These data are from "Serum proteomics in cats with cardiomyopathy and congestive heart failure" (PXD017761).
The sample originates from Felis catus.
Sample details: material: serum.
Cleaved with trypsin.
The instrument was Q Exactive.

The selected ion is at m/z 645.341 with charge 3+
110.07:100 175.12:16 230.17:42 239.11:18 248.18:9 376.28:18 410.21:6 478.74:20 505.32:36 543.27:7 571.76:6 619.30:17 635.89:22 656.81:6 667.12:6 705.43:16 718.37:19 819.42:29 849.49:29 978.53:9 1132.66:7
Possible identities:
#1 [TMT6plex]-TC[Carbamidomethyl]QVTHEGSTVEK[TMT6plex] - 99%
Mods: a TMT 6/10/11-plex tag on the N-terminus, carbamidomethylation on C2 and a TMT 6/10/11-plex tag on K13 | Elemental formula: C75[13C]8H138N20[15N]2O28S | Specificity: one end was not made by the enzyme
Interpreted peaks:
376.28: y1
505.32: y2
705.43: y4
849.49: y6
978.53: y7
619.30: b3
718.37: b4
819.42: b5
478.74: b6++
543.27: b7++
656.81: b10-H2O++
239.11: int. TH
110.07: imm H
230.17: intact tag